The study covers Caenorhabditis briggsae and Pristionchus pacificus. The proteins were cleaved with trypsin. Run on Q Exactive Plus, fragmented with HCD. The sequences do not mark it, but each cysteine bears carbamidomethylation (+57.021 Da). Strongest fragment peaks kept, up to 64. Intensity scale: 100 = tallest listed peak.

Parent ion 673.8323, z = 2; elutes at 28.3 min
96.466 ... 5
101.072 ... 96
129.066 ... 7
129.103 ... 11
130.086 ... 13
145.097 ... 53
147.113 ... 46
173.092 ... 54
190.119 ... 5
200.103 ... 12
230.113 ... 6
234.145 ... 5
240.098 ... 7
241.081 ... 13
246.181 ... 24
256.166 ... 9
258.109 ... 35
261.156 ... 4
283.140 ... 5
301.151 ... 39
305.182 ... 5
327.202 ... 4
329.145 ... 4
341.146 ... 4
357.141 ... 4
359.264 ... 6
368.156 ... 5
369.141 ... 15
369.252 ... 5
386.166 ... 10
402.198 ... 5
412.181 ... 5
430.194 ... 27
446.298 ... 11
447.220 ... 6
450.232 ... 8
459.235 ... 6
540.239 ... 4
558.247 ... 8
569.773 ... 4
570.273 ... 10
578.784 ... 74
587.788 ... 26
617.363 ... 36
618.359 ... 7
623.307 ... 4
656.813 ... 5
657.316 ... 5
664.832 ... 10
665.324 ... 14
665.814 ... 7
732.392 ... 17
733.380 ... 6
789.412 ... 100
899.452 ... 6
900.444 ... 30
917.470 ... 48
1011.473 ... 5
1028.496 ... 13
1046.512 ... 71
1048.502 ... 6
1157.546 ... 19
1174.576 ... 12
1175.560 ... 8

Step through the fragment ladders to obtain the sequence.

From precursor m/z 673.8323 and charge 2+, the neutral mass comes to 1345.650 Da.

y ions, from the C-terminus, starting at water plus a proton (19.018):
y1 147.113: +128.095 = K
y2 246.181: +99.068 = V
y3 359.264: +113.083 = L/I
y4 446.298: +87.034 = S
y6 617.363: +171.065 = a gap consistent with G + N
y7 732.392: +115.029 = D
y8 789.412: +57.020 = G
y9 917.470: +128.058 = Q
y10 1046.512: +129.042 = E
y11 1174.576: +128.064 = Q
What remains between the final y ion and the whole peptide (MH+)? 172.08 = a gap consistent with A + T

Reading from the N-terminal end, the b series starts at a proton (1.007):
b2 173.092: +172.085 = a gap consistent with A + T
b3 301.151: +128.059 = Q
b4 430.194: +129.043 = E
b5 558.247: +128.053 = Q

The steps fix <gap 172.085>QEQGD<gap 171.065>SLVK, where a mass stands for residues that they leave open. Any L could be I.

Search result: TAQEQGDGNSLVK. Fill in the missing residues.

172.085 = TA (calculated 172.085)
171.065 = GN (calculated 171.064)
Whole peptide: calculated 1345.647 Da, measured 1345.650.

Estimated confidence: 99%
Peak identities: y8 = 789.412; Q immonium = 101.072; y11-H2O++ = 578.784; y10 = 1046.512; b2 = 173.092; a2 = 145.097; y9 = 917.470; y1 = 147.113; b3 = 301.151; y6 = 617.363; internal QE = 258.109; y9-NH3 = 900.444; b4 = 430.194; y11++ = 587.788; y2 = 246.181; y11-NH3 = 1157.546; y7 = 732.392; prec-NH3++ = 665.324; y10-H2O = 1028.496; y1-NH3 = 130.086; internal AQ = 200.103; y11 = 1174.576; y1-H2O = 129.103; y4 = 446.298; internal QEQ = 386.166; prec-H2O++ = 664.832; b5 = 558.247; y9-H2O++ = 450.232; internal QE-H2O = 240.098; y3 = 359.264; internal QE-CO = 230.113; y9-H2O = 899.452; y9++ = 459.235; a4 = 402.198; b3-H2O = 283.140; internal QEQ-H2O = 368.156; b4-H2O = 412.181; y12++ = 623.307; b5-H2O = 540.239; internal AQE = 329.145